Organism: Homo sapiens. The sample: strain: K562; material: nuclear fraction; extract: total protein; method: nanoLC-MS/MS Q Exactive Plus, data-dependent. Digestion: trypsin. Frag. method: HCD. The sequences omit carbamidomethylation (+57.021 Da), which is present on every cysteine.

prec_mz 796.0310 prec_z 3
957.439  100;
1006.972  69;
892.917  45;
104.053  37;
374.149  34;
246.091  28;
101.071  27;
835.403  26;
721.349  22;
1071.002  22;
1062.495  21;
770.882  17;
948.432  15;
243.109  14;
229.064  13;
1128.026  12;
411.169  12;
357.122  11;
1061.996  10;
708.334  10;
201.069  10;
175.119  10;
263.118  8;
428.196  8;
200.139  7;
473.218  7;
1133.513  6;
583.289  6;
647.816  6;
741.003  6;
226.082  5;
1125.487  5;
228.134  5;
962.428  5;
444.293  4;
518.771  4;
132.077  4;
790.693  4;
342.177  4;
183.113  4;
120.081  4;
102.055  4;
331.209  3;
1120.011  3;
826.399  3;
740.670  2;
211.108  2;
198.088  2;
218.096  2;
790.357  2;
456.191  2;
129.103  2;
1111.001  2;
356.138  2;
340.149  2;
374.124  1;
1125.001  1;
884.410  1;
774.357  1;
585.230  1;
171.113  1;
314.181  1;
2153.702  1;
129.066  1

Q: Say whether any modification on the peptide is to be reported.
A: The answer is no.

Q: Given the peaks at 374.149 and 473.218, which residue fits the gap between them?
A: A gap of 99.069 fits valine (V), residue mass 99.068.

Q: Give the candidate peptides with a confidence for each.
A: MNQVEDEVFEEFCREIGVR
Assignment confidence: near certain, 99%

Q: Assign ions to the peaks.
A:
101.071: imm Q
102.055: imm E
104.053: imm M
120.081: imm F
171.113: IG internal
175.119: y1
200.139: QV-CO internal
218.096: a2
228.134: QV internal
229.064: b2-NH3
243.109: NQ internal
246.091: b2
314.181: y3-NH3
331.209: y3
342.177: NQV internal
356.138: b3-H2O
357.122: b3-NH3
374.149: b3
444.293: y4
456.191: b4-NH3
473.218: b4
518.771: y8++
583.289: y9++
585.230: b5-NH3
647.816: y10++
721.349: y11++
770.882: y12++
790.357: prec-NH3+++
790.693: prec-NH3+++ M+1
826.399: y13-H2O++
835.403: y13++
884.410: y14-NH3++
892.917: y14++
948.432: y15-H2O++
957.439: y15++
1006.972: y16++
1061.996: y17-H2O++
1062.495: y17-NH3++
1071.002: y17++
1128.026: y18++

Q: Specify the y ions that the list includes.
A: y1, y3, y4, y8, y9, y10, y11, y12, y13, y14, y15, y16, y17 and y18.

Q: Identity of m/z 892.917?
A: The peak at m/z 892.917 is the ion y14++, which here means the last 14 residues (DEVFEEFCREIGVR), charge 2+.

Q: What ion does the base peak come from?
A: Identity of m/z 957.439: y15++ - the last 15 residues (EDEVFEEFCREIGVR), charge 2+.